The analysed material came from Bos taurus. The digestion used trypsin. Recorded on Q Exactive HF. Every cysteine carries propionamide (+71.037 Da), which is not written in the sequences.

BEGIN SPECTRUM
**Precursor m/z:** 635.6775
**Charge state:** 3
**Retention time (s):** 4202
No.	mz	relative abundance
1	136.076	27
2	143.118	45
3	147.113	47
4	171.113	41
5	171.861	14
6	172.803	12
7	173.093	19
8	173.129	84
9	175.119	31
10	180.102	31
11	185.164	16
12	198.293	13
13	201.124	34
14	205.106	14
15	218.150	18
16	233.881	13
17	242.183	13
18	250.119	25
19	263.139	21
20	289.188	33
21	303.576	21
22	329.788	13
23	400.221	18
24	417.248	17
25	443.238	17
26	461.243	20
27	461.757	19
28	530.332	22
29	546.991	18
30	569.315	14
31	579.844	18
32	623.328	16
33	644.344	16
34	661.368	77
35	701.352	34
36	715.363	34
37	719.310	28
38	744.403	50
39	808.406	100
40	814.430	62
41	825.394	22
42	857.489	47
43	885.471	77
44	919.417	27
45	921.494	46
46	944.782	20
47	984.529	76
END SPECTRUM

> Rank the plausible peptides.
{"AVLKEGTDAVIM[Oxidation]MLQAAK": 0.95}

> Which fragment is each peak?
143.12 = a2; 147.11 = y1; 171.11 = b2; 201.12 = y2-17; 218.15 = y2; 289.19 = y3; 400.22 = y4-17; 417.25 = y4; 443.24 = b9^2+; 461.24 = y8^2+; 530.33 = y5; 644.34 = y6-17; 661.37 = y6; 744.40 = y7-64; 808.41 = y7; 814.43 = b8; 857.49 = y8-64; 885.47 = b9; 921.49 = y8; 984.53 = b10